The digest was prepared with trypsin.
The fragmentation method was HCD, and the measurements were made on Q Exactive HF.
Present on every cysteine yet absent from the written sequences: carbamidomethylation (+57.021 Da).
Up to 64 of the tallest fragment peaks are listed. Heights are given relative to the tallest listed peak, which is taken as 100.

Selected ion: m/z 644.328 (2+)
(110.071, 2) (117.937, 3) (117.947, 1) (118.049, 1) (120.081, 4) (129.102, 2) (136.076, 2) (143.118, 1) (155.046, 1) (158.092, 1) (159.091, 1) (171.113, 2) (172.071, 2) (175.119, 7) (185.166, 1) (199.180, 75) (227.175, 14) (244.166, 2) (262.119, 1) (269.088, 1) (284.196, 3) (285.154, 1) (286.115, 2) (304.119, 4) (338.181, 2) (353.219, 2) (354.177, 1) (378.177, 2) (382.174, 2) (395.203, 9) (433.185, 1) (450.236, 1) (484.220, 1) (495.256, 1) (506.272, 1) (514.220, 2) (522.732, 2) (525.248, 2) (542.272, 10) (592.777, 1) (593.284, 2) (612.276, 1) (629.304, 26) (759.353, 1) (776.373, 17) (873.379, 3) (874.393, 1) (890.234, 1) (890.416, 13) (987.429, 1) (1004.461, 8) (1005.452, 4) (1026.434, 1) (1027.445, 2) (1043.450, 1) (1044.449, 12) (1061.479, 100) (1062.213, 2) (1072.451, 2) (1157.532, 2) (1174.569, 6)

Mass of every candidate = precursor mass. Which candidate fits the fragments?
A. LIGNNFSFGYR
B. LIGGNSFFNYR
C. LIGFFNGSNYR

A, which is LIGNNFSFGYR.

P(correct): 0.99
Explained peaks:
| m/z | ion |
|---|---|
| 120.081 | imm F |
| 136.076 | imm Y |
| 143.118 | IG-CO internal |
| 158.092 | y1-NH3 |
| 171.113 | IG internal |
| 172.071 | GN internal |
| 175.119 | y1 |
| 199.180 | a2 |
| 227.175 | b2 |
| 262.119 | NF internal |
| 284.196 | b3 |
| 285.154 | IGN internal |
| 286.115 | GNN internal |
| 338.181 | y2 |
| 378.177 | y3-NH3 |
| 382.174 | FSF internal |
| 395.203 | y3 |
| 433.185 | GNNF internal |
| 495.256 | b5-NH3 |
| 522.732 | y9-NH3++ |
| 525.248 | y4-NH3 |
| 542.272 | y4 |
| 612.276 | y5-NH3 |
| 629.304 | y5 |
| 759.353 | y6-NH3 |
| 776.373 | y6 |
| 890.416 | y7 |
| 987.429 | y8-NH3 |
| 1004.461 | y8 |
| 1044.449 | y9-NH3 |
| 1061.479 | y9 |
| 1157.532 | y10-NH3 |
| 1174.569 | y10 |